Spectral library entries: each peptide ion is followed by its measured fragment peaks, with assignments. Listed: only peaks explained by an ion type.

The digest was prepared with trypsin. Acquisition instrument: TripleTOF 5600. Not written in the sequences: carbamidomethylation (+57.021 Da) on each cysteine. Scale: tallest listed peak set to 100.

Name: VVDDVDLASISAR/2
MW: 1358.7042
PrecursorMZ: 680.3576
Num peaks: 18
171.145 35 a2
199.141 17 b2
314.171 18 b3
333.189 14 y3
429.192 39 b4
446.274 22 y4
528.269 20 b5
533.313 37 y5
604.330 37 y6
643.289 14 b6
756.371 16 b7
814.430 9 y8-H2O
827.401 18 b8
832.451 88 y8
931.507 24 y9
1046.542 26 y10
1143.543 6 y11-H2O
1161.582 100 y11
Chance of being right: 99%

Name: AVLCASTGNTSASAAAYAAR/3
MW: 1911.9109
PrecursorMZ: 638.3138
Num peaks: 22
143.118 20 a2
171.112 11 b2
232.074 9 internal CA
284.199 22 b3
317.196 30 y3
480.254 97 y4
515.260 28 b5
551.296 78 y5
622.332 100 y6
693.375 50 y7
780.391 62 y8
806.361 9 y17-H2O 2+
833.414 16 y9-H2O
851.452 41 y9
874.417 13 b9
920.464 7 y10-H2O
938.460 50 y10
975.459 15 b10
1044.490 9 b11-H2O
1133.525 15 b12
1193.569 5 y13-NH3
1380.659 4 y15-H2O
Chance of being right: 99%

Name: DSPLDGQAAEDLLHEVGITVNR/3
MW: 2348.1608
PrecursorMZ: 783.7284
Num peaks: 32
175.070 6 a2
203.063 6 b2
282.109 16 b3-H2O
300.119 10 b3
326.170 37 internal PLD
371.221 6 y7-NH3 2+
372.152 7 internal DGQA
395.199 7 b4-H2O
471.248 5 internal EDLL
489.285 11 y4
493.276 5 internal LLHE
528.229 11 b5
582.289 5 internal PLDGQA
602.357 9 y5
659.375 28 y6
683.380 9 y12 2+
716.374 100 y20 3+
747.885 6 y13 2+
758.457 32 y7
777.722 13 precursor-H2O 3+
873.944 5 y16-H2O 2+
874.464 9 y16-NH3 2+
887.492 19 y8
911.487 20 y17 2+
968.997 43 y18 2+
1024.556 47 y9
1025.523 13 y19 2+
1074.045 14 y20 2+
1137.644 15 y10
1250.718 10 y11
1565.837 41 y14
1636.862 30 y15
Chance of being right: 99%

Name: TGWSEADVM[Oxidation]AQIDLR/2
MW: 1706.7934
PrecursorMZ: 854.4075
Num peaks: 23
159.090 4 imm(W)
288.209 5 y2
403.230 6 y3
414.186 2 b4-H2O
432.193 2 b4
561.244 5 b5
632.268 2 b6
644.373 4 y5
715.416 5 y6
729.296 2 b7-H2O
747.295 2 b7
775.375 2 y13 2+
846.375 4 b8
862.452 8 y7
961.518 4 y8
993.410 3 b9
1064.436 2 b10
1129.549 2 y10-H2O
1147.577 11 y10
1276.631 4 y11
1305.583 4 b12
1533.706 1 b14
1707.810 100 precursor
Chance of being right: 99%